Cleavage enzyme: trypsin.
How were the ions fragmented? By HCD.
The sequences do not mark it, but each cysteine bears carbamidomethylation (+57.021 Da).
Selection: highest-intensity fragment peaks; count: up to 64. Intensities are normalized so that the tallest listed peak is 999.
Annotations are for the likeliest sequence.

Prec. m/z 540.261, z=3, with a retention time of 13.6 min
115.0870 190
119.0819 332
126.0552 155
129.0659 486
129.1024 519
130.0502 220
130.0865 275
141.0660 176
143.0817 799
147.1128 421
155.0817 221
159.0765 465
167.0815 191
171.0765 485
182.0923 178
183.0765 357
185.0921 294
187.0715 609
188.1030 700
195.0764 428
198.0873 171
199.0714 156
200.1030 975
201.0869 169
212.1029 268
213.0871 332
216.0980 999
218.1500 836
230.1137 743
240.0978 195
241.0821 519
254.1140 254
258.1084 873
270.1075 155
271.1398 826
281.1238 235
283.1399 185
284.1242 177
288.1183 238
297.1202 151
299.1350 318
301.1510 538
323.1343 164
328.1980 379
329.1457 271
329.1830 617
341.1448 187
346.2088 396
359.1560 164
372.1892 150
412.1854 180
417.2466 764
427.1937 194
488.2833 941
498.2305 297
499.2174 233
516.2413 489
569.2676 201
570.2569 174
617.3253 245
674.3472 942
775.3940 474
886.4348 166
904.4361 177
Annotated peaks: internal AA-CO (115.0870) | y1-H2O (129.1024) | y1-NH3 (130.0865) | internal TG-H2O (141.0660) | internal AA (143.0817) | y1 (147.1128) | internal TG (159.0765) | internal EA-H2O (183.0765) | internal GE (187.0715) | a2 (188.1030) | b2-H2O (198.0873) | b2-NH3 (199.0714) | internal QA (200.1030) | internal EA (201.0869) | internal TQ-H2O (212.1029) | b2 (216.0980) | y2 (218.1500) | internal TQ (230.1137) | internal QE-H2O (240.0978) | internal QE (258.1084) | internal ETG-H2O (270.1075) | internal QAA (271.1398) | internal TQA-H2O (283.1399) | internal ETG (288.1183) | b3-H2O (299.1350) | internal TQA (301.1510) | y3-H2O (328.1980) | internal AQE (329.1457) | y3-NH3 (329.1830) | internal QET-H2O (341.1448) | y3 (346.2088) | internal QET (359.1560) | internal TQAA (372.1892) | y4 (417.2466) | b4-H2O (427.1937) | y5 (488.2833) | b5-H2O (498.2305) | b5-NH3 (499.2174) | b5 (516.2413) | b6-H2O (569.2676) | b6-NH3 (570.2569) | y6 (617.3253) | y7 (674.3472) | y8 (775.3940) | y9-H2O (886.4348) | y9 (904.4361)
Putative peptide: NTTQAAQETGEAAQAK
Estimated confidence: firm
Elemental formula: C64H107N21O28 | Backbone bonds with an ion: 11 of 15 | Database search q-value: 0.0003 | Measured neutral mass: 1617.761 Da | Residues the ladder does not order: N1-T2, T3-A5, A6-Q7